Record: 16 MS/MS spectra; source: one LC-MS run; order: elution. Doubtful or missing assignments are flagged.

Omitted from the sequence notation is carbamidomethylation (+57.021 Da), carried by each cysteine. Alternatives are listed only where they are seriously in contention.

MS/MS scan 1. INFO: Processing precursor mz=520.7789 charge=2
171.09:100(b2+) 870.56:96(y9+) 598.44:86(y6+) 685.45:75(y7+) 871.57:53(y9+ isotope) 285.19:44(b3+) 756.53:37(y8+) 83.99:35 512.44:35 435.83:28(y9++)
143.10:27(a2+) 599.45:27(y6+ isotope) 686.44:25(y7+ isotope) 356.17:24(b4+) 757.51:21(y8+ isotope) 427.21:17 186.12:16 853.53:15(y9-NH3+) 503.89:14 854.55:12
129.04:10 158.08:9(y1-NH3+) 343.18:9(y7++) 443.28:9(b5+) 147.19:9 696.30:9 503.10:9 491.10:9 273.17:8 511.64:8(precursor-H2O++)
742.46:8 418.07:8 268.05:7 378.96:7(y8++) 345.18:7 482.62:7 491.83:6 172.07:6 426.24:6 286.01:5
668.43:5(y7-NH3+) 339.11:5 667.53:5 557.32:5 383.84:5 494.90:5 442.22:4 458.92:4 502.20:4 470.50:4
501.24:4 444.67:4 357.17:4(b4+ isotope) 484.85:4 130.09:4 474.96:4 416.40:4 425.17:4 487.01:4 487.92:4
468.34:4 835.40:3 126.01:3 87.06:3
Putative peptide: LGNASPGPATR [weak]

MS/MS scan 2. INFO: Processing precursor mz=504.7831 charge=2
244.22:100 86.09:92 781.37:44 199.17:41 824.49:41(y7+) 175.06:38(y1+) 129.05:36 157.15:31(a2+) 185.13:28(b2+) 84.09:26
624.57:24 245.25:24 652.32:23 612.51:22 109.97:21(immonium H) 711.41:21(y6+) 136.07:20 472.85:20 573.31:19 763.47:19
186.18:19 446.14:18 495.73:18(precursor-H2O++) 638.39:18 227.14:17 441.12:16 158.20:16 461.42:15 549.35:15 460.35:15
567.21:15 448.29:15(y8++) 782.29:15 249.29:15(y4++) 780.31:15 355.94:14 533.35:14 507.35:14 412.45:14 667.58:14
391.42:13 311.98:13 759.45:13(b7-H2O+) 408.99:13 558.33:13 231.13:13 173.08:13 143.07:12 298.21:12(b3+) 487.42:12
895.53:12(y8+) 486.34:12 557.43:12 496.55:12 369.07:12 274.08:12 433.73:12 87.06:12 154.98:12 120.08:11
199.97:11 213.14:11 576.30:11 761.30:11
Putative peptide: IALVDQHGR [strong]

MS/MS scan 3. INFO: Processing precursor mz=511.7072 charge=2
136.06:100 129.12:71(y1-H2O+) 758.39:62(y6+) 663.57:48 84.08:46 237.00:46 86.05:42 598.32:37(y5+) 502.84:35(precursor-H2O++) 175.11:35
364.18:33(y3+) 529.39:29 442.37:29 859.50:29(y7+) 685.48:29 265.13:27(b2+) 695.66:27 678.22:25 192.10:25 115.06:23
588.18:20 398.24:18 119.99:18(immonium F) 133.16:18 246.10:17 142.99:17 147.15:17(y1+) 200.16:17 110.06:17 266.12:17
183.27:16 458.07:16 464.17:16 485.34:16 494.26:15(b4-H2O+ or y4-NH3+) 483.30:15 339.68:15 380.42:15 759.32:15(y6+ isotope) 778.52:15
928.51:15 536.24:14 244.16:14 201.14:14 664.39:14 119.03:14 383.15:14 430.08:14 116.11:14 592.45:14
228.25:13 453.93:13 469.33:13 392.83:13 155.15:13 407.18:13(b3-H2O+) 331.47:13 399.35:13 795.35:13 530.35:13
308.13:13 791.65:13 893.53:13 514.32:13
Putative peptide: YTCSFCGK [moderate]

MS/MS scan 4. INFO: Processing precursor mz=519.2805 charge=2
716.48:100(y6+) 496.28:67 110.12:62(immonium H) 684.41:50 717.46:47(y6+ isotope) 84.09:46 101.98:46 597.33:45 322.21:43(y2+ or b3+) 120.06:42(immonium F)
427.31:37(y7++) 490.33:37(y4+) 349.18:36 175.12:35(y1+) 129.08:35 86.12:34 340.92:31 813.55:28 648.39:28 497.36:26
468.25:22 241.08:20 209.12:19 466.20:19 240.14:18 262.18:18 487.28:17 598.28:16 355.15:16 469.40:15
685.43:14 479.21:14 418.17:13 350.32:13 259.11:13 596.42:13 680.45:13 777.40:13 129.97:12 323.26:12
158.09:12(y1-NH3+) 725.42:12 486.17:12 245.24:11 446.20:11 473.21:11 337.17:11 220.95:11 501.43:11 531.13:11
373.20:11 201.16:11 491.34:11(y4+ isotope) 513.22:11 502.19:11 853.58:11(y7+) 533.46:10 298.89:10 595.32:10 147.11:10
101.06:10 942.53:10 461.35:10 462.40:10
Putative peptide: IAHPEPAFR [strong]

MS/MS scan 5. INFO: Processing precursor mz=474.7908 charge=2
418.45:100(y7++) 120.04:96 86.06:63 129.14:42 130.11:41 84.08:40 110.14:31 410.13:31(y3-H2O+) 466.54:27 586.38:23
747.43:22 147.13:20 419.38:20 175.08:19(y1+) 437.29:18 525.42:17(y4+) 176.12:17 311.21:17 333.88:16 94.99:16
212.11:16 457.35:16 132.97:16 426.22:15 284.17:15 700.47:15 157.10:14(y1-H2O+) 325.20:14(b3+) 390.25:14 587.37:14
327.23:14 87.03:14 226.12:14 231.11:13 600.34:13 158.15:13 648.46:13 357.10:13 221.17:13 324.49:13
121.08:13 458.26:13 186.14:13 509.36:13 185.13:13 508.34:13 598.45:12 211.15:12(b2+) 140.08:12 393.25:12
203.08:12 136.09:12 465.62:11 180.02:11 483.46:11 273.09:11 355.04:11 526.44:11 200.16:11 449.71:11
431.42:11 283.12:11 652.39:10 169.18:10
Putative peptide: LPNVPRPR [very weak]; RRIGTAFK [very weak]
More than one peptide fits the precursor and some of the fragments.

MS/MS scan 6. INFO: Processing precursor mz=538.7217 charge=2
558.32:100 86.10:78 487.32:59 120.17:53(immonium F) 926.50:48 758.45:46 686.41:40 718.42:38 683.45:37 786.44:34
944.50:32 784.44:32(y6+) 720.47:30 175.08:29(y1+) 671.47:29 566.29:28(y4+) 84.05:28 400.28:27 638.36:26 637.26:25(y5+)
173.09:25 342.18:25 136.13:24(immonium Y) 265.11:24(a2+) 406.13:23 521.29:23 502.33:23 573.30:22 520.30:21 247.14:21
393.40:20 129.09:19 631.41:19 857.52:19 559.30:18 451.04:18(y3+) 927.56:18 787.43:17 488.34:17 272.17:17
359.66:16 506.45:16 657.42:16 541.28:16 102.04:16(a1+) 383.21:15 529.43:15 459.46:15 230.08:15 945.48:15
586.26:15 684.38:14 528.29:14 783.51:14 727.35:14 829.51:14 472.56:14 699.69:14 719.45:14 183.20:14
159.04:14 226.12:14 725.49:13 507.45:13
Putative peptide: EYFADM[Oxidation]ER [moderate]

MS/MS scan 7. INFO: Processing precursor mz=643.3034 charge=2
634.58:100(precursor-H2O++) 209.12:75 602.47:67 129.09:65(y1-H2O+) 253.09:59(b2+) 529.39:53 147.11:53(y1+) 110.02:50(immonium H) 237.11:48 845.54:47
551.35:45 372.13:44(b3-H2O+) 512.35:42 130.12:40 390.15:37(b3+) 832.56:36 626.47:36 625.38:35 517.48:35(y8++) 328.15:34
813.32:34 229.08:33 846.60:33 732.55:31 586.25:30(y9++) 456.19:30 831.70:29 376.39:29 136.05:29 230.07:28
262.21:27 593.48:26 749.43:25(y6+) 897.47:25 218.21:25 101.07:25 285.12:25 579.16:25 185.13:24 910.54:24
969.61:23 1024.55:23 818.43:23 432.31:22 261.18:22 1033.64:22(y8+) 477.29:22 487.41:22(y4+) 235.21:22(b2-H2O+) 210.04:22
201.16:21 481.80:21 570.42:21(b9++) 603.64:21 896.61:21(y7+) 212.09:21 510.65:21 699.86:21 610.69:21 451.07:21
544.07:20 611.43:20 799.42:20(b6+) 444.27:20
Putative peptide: DHHFDM[Oxidation]INIK [strong]

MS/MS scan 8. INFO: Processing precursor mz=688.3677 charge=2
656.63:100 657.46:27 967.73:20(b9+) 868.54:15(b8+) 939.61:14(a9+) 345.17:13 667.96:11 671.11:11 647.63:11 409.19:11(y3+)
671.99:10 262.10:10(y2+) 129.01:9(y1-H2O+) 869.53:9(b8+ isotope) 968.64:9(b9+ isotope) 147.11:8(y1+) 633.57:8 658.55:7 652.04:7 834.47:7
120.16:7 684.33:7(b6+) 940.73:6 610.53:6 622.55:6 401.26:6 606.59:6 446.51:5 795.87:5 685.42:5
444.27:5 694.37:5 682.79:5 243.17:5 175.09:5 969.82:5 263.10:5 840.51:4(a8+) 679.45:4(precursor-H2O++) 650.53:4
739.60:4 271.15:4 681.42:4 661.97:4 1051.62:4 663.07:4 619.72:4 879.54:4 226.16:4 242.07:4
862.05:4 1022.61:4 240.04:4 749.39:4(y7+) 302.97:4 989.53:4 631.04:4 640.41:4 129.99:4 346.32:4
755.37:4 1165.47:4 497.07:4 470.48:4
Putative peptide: LIRDEGLAVM[Oxidation]DK [moderate]

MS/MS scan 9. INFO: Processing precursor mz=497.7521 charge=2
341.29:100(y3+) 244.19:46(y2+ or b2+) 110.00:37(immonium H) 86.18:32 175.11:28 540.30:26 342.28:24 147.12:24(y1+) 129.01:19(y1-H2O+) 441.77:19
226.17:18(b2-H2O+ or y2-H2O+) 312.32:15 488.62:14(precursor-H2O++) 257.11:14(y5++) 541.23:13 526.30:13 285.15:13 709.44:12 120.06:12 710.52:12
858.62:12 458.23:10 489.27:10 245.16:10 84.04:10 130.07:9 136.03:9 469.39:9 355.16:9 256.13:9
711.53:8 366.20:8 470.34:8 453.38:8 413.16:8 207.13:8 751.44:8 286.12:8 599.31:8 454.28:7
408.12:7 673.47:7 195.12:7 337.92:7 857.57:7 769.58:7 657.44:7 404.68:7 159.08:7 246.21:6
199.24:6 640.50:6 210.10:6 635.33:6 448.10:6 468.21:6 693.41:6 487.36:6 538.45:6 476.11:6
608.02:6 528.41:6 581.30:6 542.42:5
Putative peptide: KDTHDGPPK [moderate]

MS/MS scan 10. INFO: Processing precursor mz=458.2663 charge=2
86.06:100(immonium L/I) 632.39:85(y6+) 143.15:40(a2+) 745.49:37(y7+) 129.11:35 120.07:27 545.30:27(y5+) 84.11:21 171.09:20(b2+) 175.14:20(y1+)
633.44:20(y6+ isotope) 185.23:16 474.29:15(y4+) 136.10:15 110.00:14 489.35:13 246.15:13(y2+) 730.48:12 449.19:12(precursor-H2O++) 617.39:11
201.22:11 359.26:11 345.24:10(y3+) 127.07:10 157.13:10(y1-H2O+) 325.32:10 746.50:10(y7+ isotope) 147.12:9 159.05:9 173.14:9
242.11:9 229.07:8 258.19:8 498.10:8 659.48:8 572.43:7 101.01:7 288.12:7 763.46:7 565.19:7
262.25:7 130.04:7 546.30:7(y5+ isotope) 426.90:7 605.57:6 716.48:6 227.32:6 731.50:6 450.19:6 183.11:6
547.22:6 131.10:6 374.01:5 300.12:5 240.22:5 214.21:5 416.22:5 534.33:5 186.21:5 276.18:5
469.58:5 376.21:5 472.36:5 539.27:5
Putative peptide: GLLSAEVAR [very strong]

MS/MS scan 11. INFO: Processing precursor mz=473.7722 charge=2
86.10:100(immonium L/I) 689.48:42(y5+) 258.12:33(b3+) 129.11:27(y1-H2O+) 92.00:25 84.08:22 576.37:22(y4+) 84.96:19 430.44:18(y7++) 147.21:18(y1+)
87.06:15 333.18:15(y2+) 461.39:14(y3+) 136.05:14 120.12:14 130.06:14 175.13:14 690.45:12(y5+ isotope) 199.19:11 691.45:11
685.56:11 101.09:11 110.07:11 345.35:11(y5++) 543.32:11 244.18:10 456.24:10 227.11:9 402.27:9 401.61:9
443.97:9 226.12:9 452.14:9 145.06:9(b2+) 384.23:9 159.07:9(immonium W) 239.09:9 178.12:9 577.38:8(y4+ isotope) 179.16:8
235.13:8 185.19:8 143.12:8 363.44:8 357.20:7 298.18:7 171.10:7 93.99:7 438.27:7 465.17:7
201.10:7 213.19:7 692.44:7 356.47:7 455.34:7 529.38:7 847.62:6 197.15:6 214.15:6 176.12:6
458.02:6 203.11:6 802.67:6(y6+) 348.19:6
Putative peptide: SGLLDKWK [strong]

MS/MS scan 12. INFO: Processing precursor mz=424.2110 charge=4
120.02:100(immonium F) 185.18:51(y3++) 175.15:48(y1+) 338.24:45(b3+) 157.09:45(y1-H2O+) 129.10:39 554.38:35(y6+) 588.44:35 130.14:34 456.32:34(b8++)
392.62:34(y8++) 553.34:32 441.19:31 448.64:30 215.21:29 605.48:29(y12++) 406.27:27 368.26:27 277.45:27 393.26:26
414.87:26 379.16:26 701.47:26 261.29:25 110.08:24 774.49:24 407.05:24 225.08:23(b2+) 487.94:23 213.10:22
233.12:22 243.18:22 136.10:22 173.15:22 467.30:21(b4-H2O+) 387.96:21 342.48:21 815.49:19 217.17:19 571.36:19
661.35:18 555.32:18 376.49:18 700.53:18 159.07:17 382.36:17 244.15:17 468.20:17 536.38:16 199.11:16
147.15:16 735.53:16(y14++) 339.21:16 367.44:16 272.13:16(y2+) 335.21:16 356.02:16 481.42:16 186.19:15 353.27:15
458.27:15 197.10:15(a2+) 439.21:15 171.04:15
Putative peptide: [Gln->pyro-Glu]-QLLFPAEEDNGAGPPR [moderate]

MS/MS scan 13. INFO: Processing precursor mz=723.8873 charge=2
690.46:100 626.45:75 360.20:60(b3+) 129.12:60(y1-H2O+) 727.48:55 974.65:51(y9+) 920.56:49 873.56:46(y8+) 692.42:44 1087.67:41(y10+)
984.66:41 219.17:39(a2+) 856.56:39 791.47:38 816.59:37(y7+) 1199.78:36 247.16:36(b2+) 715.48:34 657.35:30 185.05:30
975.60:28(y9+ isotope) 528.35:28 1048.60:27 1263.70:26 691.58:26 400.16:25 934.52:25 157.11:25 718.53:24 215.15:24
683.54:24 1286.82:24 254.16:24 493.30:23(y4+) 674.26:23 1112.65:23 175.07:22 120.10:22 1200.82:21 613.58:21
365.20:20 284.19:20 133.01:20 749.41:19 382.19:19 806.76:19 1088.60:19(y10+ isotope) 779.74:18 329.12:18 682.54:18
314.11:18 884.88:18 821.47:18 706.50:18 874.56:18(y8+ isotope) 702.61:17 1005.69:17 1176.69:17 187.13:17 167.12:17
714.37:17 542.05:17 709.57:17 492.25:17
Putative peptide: M[Oxidation]VIITGPPEAQFK [strong]

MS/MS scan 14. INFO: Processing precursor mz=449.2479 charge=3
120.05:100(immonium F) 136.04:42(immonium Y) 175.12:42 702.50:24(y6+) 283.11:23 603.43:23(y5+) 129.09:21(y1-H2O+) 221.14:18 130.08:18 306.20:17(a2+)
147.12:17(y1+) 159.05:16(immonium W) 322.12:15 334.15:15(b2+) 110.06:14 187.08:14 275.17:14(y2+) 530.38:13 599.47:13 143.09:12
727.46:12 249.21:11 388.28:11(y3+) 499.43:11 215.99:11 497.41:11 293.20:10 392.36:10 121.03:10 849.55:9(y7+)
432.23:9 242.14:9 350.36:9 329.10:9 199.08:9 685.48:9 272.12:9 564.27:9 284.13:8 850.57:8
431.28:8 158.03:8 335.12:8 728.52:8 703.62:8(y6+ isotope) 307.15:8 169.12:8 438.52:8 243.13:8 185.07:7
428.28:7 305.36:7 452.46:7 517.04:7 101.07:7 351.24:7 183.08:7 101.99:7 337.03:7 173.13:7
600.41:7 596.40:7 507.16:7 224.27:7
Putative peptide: FWYFVSQLKK [strong]

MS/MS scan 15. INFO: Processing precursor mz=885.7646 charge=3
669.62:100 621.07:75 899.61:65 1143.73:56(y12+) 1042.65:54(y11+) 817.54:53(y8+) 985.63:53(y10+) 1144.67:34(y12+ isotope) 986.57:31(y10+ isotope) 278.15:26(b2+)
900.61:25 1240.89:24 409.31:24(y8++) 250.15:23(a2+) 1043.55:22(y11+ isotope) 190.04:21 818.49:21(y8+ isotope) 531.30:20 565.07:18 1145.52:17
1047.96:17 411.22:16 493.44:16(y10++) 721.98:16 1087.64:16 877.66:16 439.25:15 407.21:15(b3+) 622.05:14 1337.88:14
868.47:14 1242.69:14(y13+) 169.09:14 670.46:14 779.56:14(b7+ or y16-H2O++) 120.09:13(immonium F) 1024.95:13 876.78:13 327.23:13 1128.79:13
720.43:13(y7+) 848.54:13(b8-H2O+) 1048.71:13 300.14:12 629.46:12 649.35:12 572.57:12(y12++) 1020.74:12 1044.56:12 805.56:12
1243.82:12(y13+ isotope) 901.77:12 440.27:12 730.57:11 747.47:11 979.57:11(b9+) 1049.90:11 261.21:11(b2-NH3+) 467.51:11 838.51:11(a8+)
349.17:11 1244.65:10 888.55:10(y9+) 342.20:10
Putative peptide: NYEASVDSLTFSVVTGPAPSQEAGTK [strong]

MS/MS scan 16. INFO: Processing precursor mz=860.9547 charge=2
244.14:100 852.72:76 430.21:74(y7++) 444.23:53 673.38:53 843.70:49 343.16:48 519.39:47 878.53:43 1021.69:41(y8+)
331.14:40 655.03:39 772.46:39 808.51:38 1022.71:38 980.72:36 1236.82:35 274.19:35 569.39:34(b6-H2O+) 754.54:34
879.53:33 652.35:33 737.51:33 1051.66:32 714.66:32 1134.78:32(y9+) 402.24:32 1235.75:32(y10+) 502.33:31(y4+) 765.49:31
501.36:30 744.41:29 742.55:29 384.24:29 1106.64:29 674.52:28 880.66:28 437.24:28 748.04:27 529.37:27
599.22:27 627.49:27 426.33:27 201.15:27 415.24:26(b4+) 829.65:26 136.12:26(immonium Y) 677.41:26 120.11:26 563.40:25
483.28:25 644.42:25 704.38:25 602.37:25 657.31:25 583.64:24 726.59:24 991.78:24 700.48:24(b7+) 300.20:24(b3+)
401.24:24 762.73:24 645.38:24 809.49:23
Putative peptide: ADIDATLYEQVILEK [moderate]

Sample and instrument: The sample was digested using trypsin. The experiment used Orbitrap Eclipse as its mass spectrometer. MS2 resolution: low (0.5 m/z tolerance).